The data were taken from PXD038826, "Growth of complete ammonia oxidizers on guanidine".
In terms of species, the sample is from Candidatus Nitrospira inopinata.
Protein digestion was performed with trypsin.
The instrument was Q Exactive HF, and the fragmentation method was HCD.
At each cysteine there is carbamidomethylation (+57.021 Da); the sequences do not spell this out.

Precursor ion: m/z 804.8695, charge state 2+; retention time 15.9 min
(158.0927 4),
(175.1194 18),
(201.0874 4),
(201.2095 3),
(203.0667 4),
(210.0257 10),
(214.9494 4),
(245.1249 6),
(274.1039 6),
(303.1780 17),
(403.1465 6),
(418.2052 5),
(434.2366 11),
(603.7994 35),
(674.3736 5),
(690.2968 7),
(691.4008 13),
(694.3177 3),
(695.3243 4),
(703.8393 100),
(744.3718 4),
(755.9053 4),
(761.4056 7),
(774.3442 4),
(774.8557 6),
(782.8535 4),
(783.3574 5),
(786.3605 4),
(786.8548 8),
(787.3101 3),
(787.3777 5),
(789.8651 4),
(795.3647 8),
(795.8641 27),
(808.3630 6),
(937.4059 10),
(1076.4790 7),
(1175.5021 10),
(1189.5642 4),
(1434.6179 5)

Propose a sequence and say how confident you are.
1. SDAELRENMETASR (prob. 0.99)

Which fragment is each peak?
158.0927: y1-NH3, 175.1194: y1, 201.0874: internal AE, 203.0667: b2, 245.1249: y2-NH3, 274.1039: b3, 403.1465: b4, 434.2366: y4, 603.7994: y10^2, 694.3177: y6, 695.3243: y12-NH3^2, 703.8393: y12^2, 783.3574: b7-H2O, 795.8641: parent-H2O^2, 808.3630: y7, 937.4059: y8, 1076.4790: y9-NH3, 1175.5021: b10, 1189.5642: y10-NH3, 1434.6179: b13

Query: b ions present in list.
b2, b3, b4, b10 and b13.

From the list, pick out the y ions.
y1, y4, y6, y7, y8, y10 and y12.

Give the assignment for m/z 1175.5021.
Peak m/z 1175.5021 -> b10: the first 10 residues (SDAELRENME), charge 1+.

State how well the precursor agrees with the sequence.
A theoretical m/z of 804.8678 puts the error at +2.2 ppm.